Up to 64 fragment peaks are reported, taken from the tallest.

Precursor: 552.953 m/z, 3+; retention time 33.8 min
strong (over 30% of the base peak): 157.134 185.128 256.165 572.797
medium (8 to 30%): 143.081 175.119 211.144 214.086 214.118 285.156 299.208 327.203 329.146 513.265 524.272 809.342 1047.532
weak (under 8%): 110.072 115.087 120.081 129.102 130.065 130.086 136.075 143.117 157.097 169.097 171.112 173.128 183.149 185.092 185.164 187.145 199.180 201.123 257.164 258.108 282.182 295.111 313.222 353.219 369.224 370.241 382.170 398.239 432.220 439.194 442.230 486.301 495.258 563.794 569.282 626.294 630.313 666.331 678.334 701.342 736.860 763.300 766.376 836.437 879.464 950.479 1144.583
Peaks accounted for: y1 (175.119), y4 (432.220), y5 (569.282), y6 (626.294), y8 (836.437), y10 (950.479), y11 (1047.532), y11++ (524.272), y12 (1144.583), y12++ (572.797), y13++ (630.313), y15++ (701.342), y16++ (736.860), b2 (185.128), b3 (256.165), b4 (327.203), b5 (398.239), b6 (513.265), y12-H2O++ (563.794), b6-H2O (495.258), a2 (157.134), a4 (299.208), a5 (370.241), int(AA-CO) (115.087), int(AA) (143.081), int(LG-CO) (143.117), int(LG) (171.112), int(PL-CO) (183.149), int(PL) (211.144), int(AAA) (214.118), int(AAD) (258.108), int(AAAA) (285.156), int(AAAD) (329.146), immonium H (110.072)
Putative peptide: LAAAADPPGGPLGHGAER (0.99)
Modifications: none
Molecular formula: C71H113N23O23
Bonds covered: 12 of 17
Taxon: Homo sapiens
Neutral mass: 1655.837 Da

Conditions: Origin (species): Homo sapiens. Protein digestion was performed with trypsin. Fragmentation was carried out by HCD.